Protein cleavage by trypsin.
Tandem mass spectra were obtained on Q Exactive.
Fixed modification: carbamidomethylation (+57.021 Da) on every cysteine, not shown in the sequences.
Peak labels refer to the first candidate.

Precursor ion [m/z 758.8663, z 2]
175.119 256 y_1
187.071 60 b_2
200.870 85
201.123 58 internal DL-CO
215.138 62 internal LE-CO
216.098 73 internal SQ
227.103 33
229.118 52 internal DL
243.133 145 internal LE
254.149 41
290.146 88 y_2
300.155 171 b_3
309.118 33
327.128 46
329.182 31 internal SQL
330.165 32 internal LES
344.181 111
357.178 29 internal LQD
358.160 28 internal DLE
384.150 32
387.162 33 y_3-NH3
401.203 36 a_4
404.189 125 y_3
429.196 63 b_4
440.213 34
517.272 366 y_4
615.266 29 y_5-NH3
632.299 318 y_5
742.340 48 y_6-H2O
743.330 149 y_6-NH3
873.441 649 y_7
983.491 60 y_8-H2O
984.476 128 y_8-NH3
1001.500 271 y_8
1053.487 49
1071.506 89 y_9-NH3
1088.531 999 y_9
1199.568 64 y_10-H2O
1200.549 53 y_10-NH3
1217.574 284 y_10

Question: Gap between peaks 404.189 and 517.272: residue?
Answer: Spacing 113.083 -> leucine or isoleucine (L/I), residue mass 113.084.

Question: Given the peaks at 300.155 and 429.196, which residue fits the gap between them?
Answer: Between the peaks lies a gap of 129.041, matching glutamate (E), for which the residue mass is 129.043.

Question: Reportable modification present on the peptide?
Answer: No, none to report.

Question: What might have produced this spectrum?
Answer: ADLESQLQDLNDR, probability 99%

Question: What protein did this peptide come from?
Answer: Myosin heavy chain, muscle isoform X13 (LOC409843, A0A7M7IMM0), residues 917 to 929.

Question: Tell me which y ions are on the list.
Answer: y1, y2, y3, y4, y5, y7, y8, y9 and y10.

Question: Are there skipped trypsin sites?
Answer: None were missed.

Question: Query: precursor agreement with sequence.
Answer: Expected m/z 758.8655; deviation +1.0 ppm.